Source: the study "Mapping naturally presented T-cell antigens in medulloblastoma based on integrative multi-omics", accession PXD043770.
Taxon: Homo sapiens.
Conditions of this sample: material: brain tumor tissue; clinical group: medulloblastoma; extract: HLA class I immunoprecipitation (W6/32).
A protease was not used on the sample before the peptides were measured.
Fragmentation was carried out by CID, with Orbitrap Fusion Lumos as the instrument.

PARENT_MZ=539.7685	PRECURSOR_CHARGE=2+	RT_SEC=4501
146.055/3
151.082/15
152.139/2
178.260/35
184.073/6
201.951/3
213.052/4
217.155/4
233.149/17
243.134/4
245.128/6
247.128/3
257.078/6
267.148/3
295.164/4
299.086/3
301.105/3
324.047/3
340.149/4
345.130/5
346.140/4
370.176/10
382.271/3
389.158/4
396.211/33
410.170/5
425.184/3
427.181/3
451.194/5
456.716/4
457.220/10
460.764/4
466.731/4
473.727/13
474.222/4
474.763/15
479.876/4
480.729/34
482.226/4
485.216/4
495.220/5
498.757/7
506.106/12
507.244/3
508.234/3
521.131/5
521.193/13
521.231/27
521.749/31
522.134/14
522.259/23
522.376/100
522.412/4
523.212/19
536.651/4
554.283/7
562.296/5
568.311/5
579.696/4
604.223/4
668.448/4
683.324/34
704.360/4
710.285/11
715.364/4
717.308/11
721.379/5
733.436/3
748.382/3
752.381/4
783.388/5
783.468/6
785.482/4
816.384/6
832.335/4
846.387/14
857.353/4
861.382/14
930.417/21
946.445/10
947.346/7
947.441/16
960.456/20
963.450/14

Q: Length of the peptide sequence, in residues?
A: 9 amino acid residues.

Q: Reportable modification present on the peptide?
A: No modification to report.

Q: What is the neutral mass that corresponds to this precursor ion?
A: That works out to 1077.522 Da: (m/z − 1.00728) × 2.

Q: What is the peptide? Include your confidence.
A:
1) ELDPVEYTL | 99%

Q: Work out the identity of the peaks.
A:
* 683.324 = b(6)+
* 396.211 = y(3)+
* 233.149 = y(2)+
* 947.441 = b(8)+
* 846.387 = b(7)+
* 554.283 = b(5)+
* 721.379 = y(6)+
* 340.149 = b(3)-H2O+
* 243.134 = b(2)+
* 507.244 = y(4)-H2O+

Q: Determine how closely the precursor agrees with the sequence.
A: Theoretical m/z = 539.7688, thus error = -0.5 ppm.

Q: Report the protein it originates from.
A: Ribonuclease P protein subunit p20 (POP7, O75817), residues 14 to 22.

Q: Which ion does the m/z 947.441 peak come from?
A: The ion b(8)+ accounts for m/z 947.441: the first 8 residues (ELDPVEYT), charge 1+.

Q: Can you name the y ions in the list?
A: y2, y3 and y6.